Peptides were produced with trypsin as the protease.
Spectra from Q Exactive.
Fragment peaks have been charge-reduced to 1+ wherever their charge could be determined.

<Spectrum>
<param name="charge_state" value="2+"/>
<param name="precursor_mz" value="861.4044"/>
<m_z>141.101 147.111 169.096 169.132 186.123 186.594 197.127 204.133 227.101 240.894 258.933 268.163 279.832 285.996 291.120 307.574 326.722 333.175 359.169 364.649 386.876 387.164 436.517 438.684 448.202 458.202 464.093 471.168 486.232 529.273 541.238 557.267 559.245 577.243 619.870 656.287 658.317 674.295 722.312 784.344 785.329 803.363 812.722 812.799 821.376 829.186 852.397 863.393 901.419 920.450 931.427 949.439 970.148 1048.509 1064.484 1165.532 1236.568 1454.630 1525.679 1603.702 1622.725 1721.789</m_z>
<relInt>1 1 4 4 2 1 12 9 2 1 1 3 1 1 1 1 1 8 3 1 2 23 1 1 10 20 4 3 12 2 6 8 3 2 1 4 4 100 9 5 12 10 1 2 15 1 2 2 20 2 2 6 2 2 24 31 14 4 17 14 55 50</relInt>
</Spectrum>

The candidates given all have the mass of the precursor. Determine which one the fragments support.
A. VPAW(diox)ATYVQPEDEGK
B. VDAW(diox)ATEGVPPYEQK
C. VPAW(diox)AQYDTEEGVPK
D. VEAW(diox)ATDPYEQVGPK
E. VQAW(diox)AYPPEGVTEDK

A, which is VPAW(diox)ATYVQPEDEGK. Matched b and y fragment ions: 21 for A, 2 for B, 11 for C, 2 for D and 3 for E.

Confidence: high
Marked peaks: internal PA-CO (141.10) | y1 (147.11) | internal PA (169.10) | a2 (169.13) | y2-H2O (186.12) | b2 (197.13) | y2 (204.13) | internal PE (227.10) | b3 (268.16) | y3 (333.18) | internal PAW(diox) (387.16) | y4 (448.20) | internal PAW(diox)A (458.20) | internal PEDE (471.17) | b4 (486.23) | a5 (529.27) | b5 (557.27) | internal PAW(diox)AT (559.25) | y5 (577.24) | y6-H2O (656.29) | b6 (658.32) | y6 (674.30) | internal PAW(diox)ATY (722.31) | y7-H2O (784.34) | y7-NH3 (785.33) | b7-H2O (803.36) | b7 (821.38) | p-H2O(2+) (852.40) | y8 (901.42) | b8 (920.45) | b9 (1048.51) | y9 (1064.48) | y10 (1165.53) | y11 (1236.57) | y12 (1454.63) | y13 (1525.68) | y14 (1622.73) | p (1721.79)